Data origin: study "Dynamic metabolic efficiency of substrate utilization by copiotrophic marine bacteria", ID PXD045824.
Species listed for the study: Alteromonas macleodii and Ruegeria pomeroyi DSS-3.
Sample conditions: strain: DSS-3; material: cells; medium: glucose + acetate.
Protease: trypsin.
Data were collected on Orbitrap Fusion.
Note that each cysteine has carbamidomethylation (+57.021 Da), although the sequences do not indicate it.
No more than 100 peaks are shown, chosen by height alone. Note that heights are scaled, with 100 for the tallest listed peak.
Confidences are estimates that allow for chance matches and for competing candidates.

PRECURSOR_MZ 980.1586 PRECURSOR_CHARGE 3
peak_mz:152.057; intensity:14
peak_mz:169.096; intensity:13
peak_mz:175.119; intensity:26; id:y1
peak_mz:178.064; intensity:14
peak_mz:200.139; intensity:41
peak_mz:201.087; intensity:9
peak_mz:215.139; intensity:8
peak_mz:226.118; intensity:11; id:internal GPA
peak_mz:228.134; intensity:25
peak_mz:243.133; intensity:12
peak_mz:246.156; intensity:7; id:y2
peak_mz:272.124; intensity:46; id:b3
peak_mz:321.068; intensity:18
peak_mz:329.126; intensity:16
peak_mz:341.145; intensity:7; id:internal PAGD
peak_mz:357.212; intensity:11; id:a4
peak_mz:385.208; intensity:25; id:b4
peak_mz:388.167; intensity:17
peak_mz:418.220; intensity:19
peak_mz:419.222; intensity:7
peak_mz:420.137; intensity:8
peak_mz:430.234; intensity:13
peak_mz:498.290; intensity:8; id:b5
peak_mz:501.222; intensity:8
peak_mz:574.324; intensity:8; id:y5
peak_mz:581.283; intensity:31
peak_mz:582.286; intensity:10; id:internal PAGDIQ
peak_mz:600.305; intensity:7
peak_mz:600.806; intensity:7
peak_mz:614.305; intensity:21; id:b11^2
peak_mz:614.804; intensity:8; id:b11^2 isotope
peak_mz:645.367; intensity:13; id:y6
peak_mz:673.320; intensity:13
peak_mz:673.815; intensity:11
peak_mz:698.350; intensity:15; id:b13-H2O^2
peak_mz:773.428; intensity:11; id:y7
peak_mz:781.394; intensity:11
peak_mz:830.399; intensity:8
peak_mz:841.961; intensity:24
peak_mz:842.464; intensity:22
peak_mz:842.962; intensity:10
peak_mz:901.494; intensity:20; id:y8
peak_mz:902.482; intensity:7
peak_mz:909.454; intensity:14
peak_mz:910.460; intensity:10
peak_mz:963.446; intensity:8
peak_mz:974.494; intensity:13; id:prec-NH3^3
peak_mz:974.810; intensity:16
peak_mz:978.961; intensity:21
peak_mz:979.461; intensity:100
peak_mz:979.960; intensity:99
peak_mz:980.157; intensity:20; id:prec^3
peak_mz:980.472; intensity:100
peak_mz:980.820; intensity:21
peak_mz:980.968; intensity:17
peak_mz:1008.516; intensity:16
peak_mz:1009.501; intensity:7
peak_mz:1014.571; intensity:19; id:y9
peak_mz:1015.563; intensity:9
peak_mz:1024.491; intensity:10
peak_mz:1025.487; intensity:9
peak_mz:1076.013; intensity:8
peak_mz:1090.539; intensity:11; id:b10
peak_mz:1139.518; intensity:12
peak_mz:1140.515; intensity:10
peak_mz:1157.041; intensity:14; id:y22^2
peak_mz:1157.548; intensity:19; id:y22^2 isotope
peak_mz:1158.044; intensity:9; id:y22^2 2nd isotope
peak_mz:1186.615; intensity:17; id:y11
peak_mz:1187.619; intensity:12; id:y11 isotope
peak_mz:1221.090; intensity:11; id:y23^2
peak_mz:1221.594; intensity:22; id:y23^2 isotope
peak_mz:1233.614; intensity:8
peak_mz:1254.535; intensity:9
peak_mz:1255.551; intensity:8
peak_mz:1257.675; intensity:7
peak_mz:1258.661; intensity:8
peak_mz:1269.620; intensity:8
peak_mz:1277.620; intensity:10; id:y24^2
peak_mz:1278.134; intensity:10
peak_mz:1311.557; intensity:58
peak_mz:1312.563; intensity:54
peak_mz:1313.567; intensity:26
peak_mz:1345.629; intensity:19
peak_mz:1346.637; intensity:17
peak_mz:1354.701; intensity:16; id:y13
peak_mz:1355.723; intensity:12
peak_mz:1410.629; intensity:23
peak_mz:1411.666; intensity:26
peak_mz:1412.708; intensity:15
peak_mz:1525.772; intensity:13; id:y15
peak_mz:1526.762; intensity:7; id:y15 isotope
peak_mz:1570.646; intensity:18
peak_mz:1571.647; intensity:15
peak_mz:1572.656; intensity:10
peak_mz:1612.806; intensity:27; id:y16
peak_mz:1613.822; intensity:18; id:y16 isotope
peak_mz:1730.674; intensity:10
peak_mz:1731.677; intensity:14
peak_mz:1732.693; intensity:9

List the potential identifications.
AAEILKYGEDHVSNGPAGDIQQASQLAR
ID confidence: very high
Likely co-fragmented peptide: NICCVGDDDQSIYGWR, 2+, precursor 979.41. Ions: b2 at 228.134, b3 at 388.167, y3 at 418.220, y4 at 581.283, y6 at 781.394, y7 at 909.454, y10 at 1254.535, y11 at 1311.557, y12 at 1410.629, y13 at 1570.646